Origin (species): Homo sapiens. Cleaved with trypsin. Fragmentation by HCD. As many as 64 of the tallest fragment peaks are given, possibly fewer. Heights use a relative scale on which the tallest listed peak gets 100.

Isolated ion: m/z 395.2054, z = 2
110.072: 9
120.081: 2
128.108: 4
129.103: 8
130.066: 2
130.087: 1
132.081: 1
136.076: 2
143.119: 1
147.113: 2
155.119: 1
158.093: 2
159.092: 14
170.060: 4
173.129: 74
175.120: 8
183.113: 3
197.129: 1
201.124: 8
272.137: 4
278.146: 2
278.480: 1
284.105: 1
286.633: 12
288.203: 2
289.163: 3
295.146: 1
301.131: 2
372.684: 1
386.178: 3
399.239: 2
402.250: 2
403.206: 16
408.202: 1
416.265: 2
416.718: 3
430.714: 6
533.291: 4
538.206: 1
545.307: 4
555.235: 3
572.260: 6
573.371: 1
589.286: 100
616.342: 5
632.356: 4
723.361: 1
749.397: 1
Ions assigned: {"y1 +R": 175.120, "y2 +N": 289.163, "y3 +N": 403.206, "y4 +W": 589.286, "y4^2+": 295.146, "b2 +SI": 201.124, "y1-17": 158.093, "y2-17": 272.137, "y3-17": 386.178, "y4-17": 572.260, "y4-17^2+": 286.633, "b2-18": 183.113, "a2": 173.129, "int WN": 301.131, "immonium W": 159.092}
Peptide: SIWNNR
Chance of being right: 0.90
Modified residues: none
Monoisotopic mass: 788.3929 Da
Precursor mass error: +4.2 ppm
Bonds covered: 4 of 5
Stretches of unproven order: S1-I2